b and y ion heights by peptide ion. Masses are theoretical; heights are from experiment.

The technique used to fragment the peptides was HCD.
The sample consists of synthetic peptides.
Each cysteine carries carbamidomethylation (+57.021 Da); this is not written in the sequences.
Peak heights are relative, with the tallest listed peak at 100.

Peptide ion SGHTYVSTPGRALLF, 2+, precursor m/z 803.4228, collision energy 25
166.086 18 y1
282.120 45 b3
383.167 34 b4
546.231 37 b5
645.299 47 b6
664.341 51 b13^2
720.883 68 b14^2
731.396 47 y13^2
732.331 13 b7
773.467 39 y7
874.515 19 y8
961.547 100 y9
1060.615 49 y10
1223.678 44 y11
1324.726 29 y12

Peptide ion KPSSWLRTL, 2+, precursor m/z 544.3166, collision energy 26
132.102 2 y1
226.155 26 b2
233.150 2 y2
313.187 3 b3
389.251 4 y3
400.219 2 b4
428.245 6 b7^2
478.769 6 b8^2
480.269 73 y8^2
502.335 7 y4
586.298 3 b5
688.414 9 y5
699.382 3 b6
775.446 15 y6
862.478 45 y7
959.531 100 y8

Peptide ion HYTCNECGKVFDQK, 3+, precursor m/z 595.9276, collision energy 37
147.113 33 y1
275.171 35 y2
301.130 100 b2
390.198 17 y3
402.177 18 b3
403.150 5 b6^2
537.267 32 y4
562.208 20 b4
625.258 5 b10^2
636.335 28 y5
676.251 36 b5
805.293 25 b6
821.452 15 y7
965.324 13 b7
981.482 12 y8
1022.345 21 b8
1150.440 6 b9
1224.568 5 y10

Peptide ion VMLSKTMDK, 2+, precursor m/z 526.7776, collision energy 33
147.113 17 y1
231.116 59 b2
262.140 9 y2
311.665 1 y5^2
344.200 4 b3
355.181 3 y6^2
393.180 9 y3
411.723 32 y7^2
431.232 1 b4
477.243 51 y8^2
494.228 21 y4
559.327 1 b5
622.323 14 y5
660.375 2 b6
709.355 61 y6
791.415 1 b7
822.439 100 y7
906.442 3 b8
953.479 24 y8

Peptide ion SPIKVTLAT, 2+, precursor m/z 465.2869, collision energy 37
120.066 100 y1
185.092 24 b2
191.103 24 y2
298.176 14 b3
313.697 2 b6^2
370.239 1 b7^2
405.234 1 y4
421.771 3 y8^2
426.271 14 b4
525.340 15 b5
626.387 29 b6
632.398 4 y6
739.471 16 b7
745.482 2 y7
810.508 2 b8

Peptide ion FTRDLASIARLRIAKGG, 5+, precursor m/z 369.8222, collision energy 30
133.061 46 y2
260.629 13 b4^2
261.156 17 y3
352.233 27 y10^3
381.244 52 y11^3
404.923 63 y12^3
442.617 15 y13^3
471.304 43 y9^2
480.960 17 y14^3
520.251 32 b4
527.846 22 y10^2
571.362 100 y11^2
606.880 80 y12^2
714.462 13 y7

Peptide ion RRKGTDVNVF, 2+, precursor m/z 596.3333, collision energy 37
166.086 11 y1
265.155 5 y2
357.704 100 b6^2
407.238 7 b7^2
464.260 70 b8^2
513.794 16 b9^2
714.401 8 b6
927.512 8 b8

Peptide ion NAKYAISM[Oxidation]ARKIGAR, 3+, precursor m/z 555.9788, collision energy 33
175.119 15 y1
186.087 9 b2
303.178 2 y3
314.182 4 b3
416.262 1 y4
477.246 11 b4
503.285 11 y9^2
548.283 2 b5
559.827 14 y10^2
595.345 51 y11^2
676.877 100 y12^2
740.924 24 y13^2
776.443 2 y14^2

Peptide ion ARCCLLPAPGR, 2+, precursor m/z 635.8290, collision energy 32
175.119 61 y1
228.146 14 b2
232.140 6 y2
329.193 29 y3
400.230 7 y4
436.217 6 b7^2
497.283 100 y5
600.310 9 y10^2
610.367 28 y6
661.291 9 b5
723.451 22 y7
774.375 41 b6
883.482 20 y8
942.465 55 b8
1043.512 42 y9
1096.539 23 b10

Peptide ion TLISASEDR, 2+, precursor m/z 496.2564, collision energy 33
175.119 29 y1
215.139 100 b2
290.146 9 y2
328.223 5 b3
389.190 6 y7^2
419.188 3 y3
506.221 17 y4
577.258 24 y5
664.290 100 y6
777.374 91 y7
890.458 2 y8

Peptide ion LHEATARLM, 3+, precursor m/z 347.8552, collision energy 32
150.058 19 y1
251.150 84 b2
263.142 14 y2
380.193 69 b3
390.212 6 b7^2
419.243 33 y3
451.230 15 b4
490.281 100 y4
591.328 13 y5